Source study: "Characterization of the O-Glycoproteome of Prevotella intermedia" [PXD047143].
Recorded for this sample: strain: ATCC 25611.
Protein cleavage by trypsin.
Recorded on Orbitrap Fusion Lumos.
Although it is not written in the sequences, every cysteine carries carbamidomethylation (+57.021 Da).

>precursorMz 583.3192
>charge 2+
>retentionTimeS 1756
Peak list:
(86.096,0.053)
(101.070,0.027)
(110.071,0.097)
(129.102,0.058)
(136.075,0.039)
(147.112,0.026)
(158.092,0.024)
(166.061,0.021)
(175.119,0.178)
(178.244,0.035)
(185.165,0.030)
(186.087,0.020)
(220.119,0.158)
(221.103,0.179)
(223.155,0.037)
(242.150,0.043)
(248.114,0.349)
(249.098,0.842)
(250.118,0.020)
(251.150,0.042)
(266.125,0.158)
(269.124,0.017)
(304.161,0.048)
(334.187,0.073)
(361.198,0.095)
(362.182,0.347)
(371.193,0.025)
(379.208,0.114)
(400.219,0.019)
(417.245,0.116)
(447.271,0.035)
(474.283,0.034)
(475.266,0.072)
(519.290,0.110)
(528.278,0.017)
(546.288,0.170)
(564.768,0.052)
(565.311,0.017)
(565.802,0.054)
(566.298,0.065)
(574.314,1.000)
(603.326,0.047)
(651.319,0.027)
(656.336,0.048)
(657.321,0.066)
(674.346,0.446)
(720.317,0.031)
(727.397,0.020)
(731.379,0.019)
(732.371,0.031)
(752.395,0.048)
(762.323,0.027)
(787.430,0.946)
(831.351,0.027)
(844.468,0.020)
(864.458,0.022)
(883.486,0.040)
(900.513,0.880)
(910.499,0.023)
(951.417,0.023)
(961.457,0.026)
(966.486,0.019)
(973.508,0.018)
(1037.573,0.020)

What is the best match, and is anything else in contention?
QHILQELER (prob. 0.99)

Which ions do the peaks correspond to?
175.119 is y1, 304.161 is y2, 417.245 is y3, 546.288 is y4, 674.346 is y5, 787.430 is y6, 900.513 is y7, 1037.573 is y8, 519.290 is y8^2, 266.125 is b2, 379.208 is b3, 158.092 is y1-NH3, 400.219 is y3-NH3, 528.278 is y4-H2O, 656.336 is y5-H2O, 657.321 is y5-NH3, 883.486 is y7-NH3, 248.114 is b2-H2O, 249.098 is b2-NH3, 361.198 is b3-H2O, 362.182 is b3-NH3, 474.283 is b4-H2O, 475.266 is b4-NH3, 603.326 is b5-NH3, 731.379 is b6-H2O, 732.371 is b6-NH3, 844.468 is b7-H2O, 973.508 is b8-H2O, 101.070 is a1, 574.314 is precursor-H2O^2, 223.155 is int. HI-CO, 242.150 is int. LQ, 251.150 is int. HI, 371.193 is int. LQE, 86.096 is imm(L/I), 110.071 is imm(H)

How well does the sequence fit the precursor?
With a calculated m/z of 583.3198, the error comes to -1.1 ppm.

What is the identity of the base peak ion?
m/z 574.314 is labelled precursor-H2O^2, which refers to the whole peptide after loss of water.

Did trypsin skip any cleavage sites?
Zero.

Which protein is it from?
Probable butyrate kinase (buk, A0A2D3L8W8), residues 53 to 61.